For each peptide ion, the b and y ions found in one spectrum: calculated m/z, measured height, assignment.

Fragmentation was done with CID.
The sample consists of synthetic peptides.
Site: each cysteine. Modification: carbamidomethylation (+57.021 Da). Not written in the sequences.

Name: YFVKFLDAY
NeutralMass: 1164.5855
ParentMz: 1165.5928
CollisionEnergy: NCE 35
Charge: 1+
mz: [410.207,538.302,628.298,685.371,756.393,798.455,855.461,913.482,984.519,1002.529]
RelativeIntensity: [70,70,20,240,240,430,110,699,999,30]
assignment: ["b3","b4","y5","b5","y6","b6","y7","b7","b8","y8"]

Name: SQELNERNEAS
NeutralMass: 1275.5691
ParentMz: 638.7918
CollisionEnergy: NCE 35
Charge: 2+
mz: [216.098,345.140,420.173,429.209,458.225,486.231,531.247,550.752,572.267,576.274,586.271,595.276,701.310,705.316,819.359,857.411,932.443,971.454,1061.486,1100.497]
RelativeIntensity: [80,70,20,10,90,40,40,519,150,150,999,70,50,90,230,100,150,40,220,110]
assignment: ["b2","b3","y4","b7++","b4","b8++","y9++","b9++","b5","y5","b10++","y10++","b6","y6","y7","b7","y8","b8","y9","b9"]

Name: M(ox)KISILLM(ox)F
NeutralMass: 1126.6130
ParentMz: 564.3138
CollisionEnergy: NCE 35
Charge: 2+
mz: [166.086,276.138,295.173,313.122,389.222,408.257,426.206,476.254,481.774,490.796,539.290,589.338,652.374,702.422,739.406,815.506,852.490,962.541,980.585]
RelativeIntensity: [30,60,40,480,110,110,350,80,999,40,500,519,60,390,50,669,90,110,10]
assignment: ["y1","b2","b5++","y2","b3","b7++","y3","b4","b8++","y8++","y4","b5","y5","b6","y6","b7","y7","b8","y8"]

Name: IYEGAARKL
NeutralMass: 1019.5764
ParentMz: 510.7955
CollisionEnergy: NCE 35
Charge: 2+
mz: [260.197,277.155,308.200,372.722,381.201,406.197,416.298,445.248,454.253,463.219,487.335,534.256,558.372,615.394,744.436,761.394,889.489,907.500]
RelativeIntensity: [50,460,20,240,10,120,40,180,899,30,230,20,100,609,999,80,50,60]
assignment: ["y2","b2","y6++","y7++","b7++","b3","y3","b8++","y8++","b4","y4","b5","y5","y6","y7","b7","b8","y8"]

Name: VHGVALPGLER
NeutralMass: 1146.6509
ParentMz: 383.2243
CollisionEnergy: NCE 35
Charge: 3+
mz: [286.164,289.176,304.162,337.703,366.214,417.246,422.756,464.262,474.267,571.320,577.346]
RelativeIntensity: [999,150,20,80,20,10,10,50,70,160,400]
assignment: ["y5++","b6++","y2","b7++","b8++","y3","b9++","b5","y4","y5","b6"]

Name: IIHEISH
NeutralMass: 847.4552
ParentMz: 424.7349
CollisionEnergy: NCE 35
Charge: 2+
mz: [156.077,227.175,243.109,311.651,347.200,356.193,364.234,368.193,485.235,493.277,606.361,622.294,693.393,735.378]
RelativeIntensity: [60,80,30,999,10,40,110,150,120,30,30,430,40,20]
assignment: ["y1","b2","y2","y5++","b6++","y3","b3","y6++","y4","b4","b5","y5","b6","y6"]

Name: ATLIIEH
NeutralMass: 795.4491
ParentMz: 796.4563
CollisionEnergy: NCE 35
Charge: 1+
mz: [285.119,286.176,398.203,399.260,511.287,512.344,624.372,641.387,725.419]
RelativeIntensity: [450,200,999,912,425,537,287,874,37]
assignment: ["y2","b3","y3","b4","y4","b5","y5","b6","y6"]

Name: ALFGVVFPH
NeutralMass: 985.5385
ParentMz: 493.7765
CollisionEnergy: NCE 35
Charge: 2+
mz: [156.077,185.128,253.130,332.197,389.218,400.198,401.716,458.258,488.287,499.266,587.355,598.335,655.356,734.424,802.425]
RelativeIntensity: [50,120,250,130,120,440,999,20,10,180,380,120,360,60,400]
assignment: ["y1","b2","y2","b3","b4","y3","y7++","y8++","b5","y4","b6","y5","y6","b7","y7"]

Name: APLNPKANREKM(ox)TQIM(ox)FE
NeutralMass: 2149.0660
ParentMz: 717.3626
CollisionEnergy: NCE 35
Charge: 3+
mz: [295.129,396.224,442.164,546.301,555.248,610.349,672.818,683.307,765.358,798.420,829.405,854.962,877.932,928.479,934.953,962.553,991.495,1002.014]
RelativeIntensity: [228,114,114,29,57,200,114,29,57,200,57,571,714,999,400,57,285,400]
assignment: ["y2","b4","y3","b10++","y4","b11++","y10++","y5","y12++","b14++","y13++","b15++","y14++","b16++","y15++","b9","y16++","b17++"]

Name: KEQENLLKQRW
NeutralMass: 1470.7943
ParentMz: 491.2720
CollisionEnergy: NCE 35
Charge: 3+
mz: [205.097,245.132,258.145,309.180,315.148,361.198,365.722,371.690,386.203,422.264,428.232,479.285,489.257,515.246,543.806,607.836,617.352,629.289,634.359,672.357,730.436,742.373,855.457]
RelativeIntensity: [109,22,43,87,22,87,152,43,43,87,22,739,22,195,65,348,630,87,239,999,152,195,65]
assignment: ["y1","y3++","b2","y4++","b5++","y2","y5++","b6++","b3","y6++","b7++","y7++","y3","b4","y8++","y9++","y4","b5","b10++","y10++","y5","b6","b7"]

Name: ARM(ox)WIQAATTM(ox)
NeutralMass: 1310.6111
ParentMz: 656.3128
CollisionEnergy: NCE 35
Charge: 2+
mz: [267.101,368.149,439.186,510.223,523.266,561.260,573.790,620.794,638.281,674.344,751.365,802.403,873.440,937.445,944.477,1045.525,1084.480,1146.572]
RelativeIntensity: [80,110,60,100,20,70,70,50,999,160,30,140,120,10,320,160,10,110]
assignment: ["y2","y3","y4","y5","b9++","b4","b10++","y10++","y6","b5","y7","b6","b7","y8","b8","b9","y9","b10"]

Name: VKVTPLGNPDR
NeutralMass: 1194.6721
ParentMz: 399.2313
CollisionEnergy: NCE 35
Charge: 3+
mz: [175.119,194.103,228.171,251.124,263.173,279.635,290.146,319.715,327.239,348.226,384.704,387.199,405.248,428.287,435.227,484.762,501.242,511.287,525.340,548.809,558.263,638.424,671.347,695.445,809.488]
RelativeIntensity: [30,190,100,200,40,180,30,440,50,150,689,999,120,200,90,170,160,20,50,40,430,160,10,140,50]
assignment: ["y1","y3++","b2","y4++","b5++","y5++","y2","b6++","b3","b7++","y7++","y3","b8++","b4","y8++","y9++","y4","b10++","b5","y10++","y5","b6","y6","b7","b8"]

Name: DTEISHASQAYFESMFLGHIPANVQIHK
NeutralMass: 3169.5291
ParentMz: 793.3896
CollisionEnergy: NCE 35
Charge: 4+
mz: [284.172,346.124,386.224,397.256,421.188,442.926,453.761,459.209,485.217,510.303,520.736,525.314,535.629,546.241,564.640,578.833,602.267,607.344,624.383,656.677,663.886,675.802,683.299,711.031,717.986,734.710,737.420,738.426,740.323,754.337,755.681,777.397,783.839,802.940,809.463,811.711,830.086,841.369,846.456,849.359,882.748,906.516,910.977,922.893,925.434,942.478,963.129,969.427,979.435,984.512,985.492,1007.946,1019.175,1019.600,1040.464,1066.043,1076.476,1101.562,1133.018,1156.659,1181.544,1203.528,1209.107,1217.063,1274.084,1323.618,1350.596]
RelativeIntensity: [30,40,10,20,20,10,100,80,20,30,130,50,20,20,20,40,200,529,20,300,90,160,30,160,100,10,639,130,150,50,60,80,50,70,30,60,40,60,749,180,90,320,719,140,30,240,50,100,40,999,579,60,20,60,330,300,170,130,180,20,20,210,10,20,50,20,30]
assignment: ["y2","b3","y10+++","y3","b8++","y12+++","y8++","b4","b9++","y9++","b10++","y4","y14+++","b5","y15+++","y10++","b11++","y11++","y5","y17+++","y12++","b12++","b6","y18+++","b19+++","y19+++","y13++","y6","b13++","b7","b20+++","y20+++","b14++","y14++","y7","b22+++","y22+++","b8","y15++","b15++","b24+++","y8","y16++","b16++","b25+++","y25+++","b26+++","b9","b17++","y17++","y26+++","b18++","y27+++","y9","b10","y18++","b19++","y19++","b20++","y10","b21++","b11","y21++","b22++","b23++","b24++","b12"]